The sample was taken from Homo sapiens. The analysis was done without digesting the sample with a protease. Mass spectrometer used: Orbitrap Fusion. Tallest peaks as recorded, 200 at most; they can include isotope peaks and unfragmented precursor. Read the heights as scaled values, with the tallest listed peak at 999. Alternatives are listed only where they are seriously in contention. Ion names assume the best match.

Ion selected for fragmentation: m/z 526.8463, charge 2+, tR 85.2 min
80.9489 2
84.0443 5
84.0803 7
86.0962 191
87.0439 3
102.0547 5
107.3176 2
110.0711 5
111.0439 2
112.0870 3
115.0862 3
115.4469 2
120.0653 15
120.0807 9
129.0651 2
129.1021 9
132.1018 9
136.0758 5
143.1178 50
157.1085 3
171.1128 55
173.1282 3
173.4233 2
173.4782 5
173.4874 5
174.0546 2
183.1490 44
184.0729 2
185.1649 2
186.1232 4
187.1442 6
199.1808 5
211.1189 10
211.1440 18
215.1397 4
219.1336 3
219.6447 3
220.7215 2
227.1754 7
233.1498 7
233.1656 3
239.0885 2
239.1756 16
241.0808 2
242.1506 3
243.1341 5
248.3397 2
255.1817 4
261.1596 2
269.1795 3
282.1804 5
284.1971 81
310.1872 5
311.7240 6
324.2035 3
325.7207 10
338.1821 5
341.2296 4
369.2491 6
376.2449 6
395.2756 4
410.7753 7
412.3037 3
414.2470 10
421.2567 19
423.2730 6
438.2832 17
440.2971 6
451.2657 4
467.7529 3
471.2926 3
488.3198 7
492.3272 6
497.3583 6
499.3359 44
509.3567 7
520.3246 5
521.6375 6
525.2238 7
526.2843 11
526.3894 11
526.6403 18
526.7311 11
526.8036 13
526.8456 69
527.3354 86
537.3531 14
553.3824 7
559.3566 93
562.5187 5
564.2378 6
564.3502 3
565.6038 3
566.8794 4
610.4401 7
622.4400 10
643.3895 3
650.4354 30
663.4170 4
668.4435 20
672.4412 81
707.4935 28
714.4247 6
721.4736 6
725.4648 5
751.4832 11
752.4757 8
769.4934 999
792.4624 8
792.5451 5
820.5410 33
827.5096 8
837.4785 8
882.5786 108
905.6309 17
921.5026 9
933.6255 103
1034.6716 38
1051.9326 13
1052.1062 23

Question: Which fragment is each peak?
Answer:
120.07  y1 +T
233.15  y2 +L
488.32  y4 +RV
559.36  y5 +A
672.44  y6 +I
769.49  y7 +P
882.58  y8 +L
171.11  b2 +GL
284.20  b3 +L
721.47  b7
820.54  b8 +V
410.78  b8(2+)
933.63  b9 +L
102.05  y1-H2O
215.14  y2-H2O
471.29  y4-NH3
751.48  y7-H2O
376.24  y7-H2O(2+)
143.12  a2
792.55  a8
905.63  a9
526.85  precursor(2+)
183.15  internal-LP-CO
199.18  internal-LL-CO
211.14  internal-LP
227.18  internal-LL
282.18  internal-PIA
341.23  internal-IAR
438.28  internal-PIAR
440.30  internal-IARV
537.35  internal-PIARV
650.44  internal-PIARVL
86.10  Imm-L/I
112.09  Imm-R-NH3

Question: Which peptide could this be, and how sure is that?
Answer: GLLPIARVLT (confident, 99%)

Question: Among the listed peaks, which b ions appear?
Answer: b2, b3, b7, b8 and b9.

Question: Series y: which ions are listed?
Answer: y1, y2, y4, y5, y6, y7 and y8.

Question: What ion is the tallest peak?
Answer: The ion y7 gives the peak at m/z 769.4934; it corresponds to the last 7 residues (PIARVLT), charge 1+.

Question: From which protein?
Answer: Low-density lipoprotein receptor-related protein 1B (LRP1B, Q9NZR2), residues 13 to 22.